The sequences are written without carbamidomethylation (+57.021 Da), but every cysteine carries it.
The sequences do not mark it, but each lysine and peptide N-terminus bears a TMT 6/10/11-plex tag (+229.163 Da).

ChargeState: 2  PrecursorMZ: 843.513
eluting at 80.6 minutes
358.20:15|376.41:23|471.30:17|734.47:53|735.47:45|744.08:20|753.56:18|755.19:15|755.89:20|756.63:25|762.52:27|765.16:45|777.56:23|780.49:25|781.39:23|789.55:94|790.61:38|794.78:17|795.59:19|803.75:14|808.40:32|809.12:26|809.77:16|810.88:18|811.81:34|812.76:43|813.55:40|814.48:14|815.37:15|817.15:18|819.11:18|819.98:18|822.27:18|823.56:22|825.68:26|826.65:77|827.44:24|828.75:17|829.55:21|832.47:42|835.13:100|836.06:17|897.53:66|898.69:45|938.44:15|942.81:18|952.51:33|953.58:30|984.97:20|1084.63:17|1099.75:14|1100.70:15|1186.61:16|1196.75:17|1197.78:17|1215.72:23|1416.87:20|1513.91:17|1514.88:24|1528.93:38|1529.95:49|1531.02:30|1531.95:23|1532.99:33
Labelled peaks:
358.20,y1-H2O
376.41,y1
789.55,b3
790.61,b3 M+1
897.53,y5
898.69,y5 M+1
1099.75,y7
1196.75,b6
Rank 1: KSDFFINK (good, 85%); anything else (speculative, 15%)
Elemental formula: C71[13C]12H131N14[15N]3O19 | Theoretical neutral mass: 1685.0121 Da | Source protein: Probable E3 ubiquitin-protein ligase HERC4 (HERC4, Q5GLZ8) | Position in protein: 27-34 | Organism: Homo sapiens | Observed mass: 1685.011 Da | Order not shown by the fragments: S2-D3, F4-I6

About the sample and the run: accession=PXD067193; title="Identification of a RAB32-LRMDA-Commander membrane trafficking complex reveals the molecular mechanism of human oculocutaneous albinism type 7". The sample analysed here came from Homo sapiens. The digestion used trypsin. Fragmentation by CID. Fragments were measured at unit resolution, so match them within 0.5 m/z.